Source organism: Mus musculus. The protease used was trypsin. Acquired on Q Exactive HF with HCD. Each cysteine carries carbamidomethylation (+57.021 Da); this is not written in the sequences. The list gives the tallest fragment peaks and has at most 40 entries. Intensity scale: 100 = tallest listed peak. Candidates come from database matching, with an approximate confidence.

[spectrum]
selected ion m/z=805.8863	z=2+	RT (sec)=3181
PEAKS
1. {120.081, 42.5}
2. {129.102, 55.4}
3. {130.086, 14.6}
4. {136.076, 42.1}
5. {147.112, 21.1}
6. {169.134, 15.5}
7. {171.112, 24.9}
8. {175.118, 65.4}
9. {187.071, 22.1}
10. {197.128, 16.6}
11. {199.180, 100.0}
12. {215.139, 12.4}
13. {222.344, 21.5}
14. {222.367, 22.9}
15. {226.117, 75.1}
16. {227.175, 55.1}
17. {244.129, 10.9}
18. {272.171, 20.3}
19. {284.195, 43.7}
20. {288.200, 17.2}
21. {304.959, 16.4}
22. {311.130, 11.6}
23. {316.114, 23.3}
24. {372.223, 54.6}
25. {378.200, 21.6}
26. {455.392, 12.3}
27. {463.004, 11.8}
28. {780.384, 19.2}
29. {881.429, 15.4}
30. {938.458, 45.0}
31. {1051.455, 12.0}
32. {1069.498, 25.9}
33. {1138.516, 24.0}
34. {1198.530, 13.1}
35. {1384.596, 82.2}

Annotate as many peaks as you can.
147.112: y1, 372.223: y3, 780.384: y7, 881.429: y8, 938.458: y9, 1069.498: y10, 1198.530: y11, 1384.596: y13, 227.175: b2, 284.195: b3, 129.102: y1-H2O, 130.086: y1-NH3, 199.180: a2, 171.112: int(LG), 187.071: int(GE), 226.117: int(PQ), 316.114: int(GEE), 120.081: immonium F

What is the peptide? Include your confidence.
ILGEEMGTFSSSPQK (confidence 0.99)

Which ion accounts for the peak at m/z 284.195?
The annotation at m/z 284.195 is b3, which stands for the first 3 residues (ILG), charge 1+.

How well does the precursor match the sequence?
The theoretical m/z is 805.8902, which gives an error of -4.8 ppm.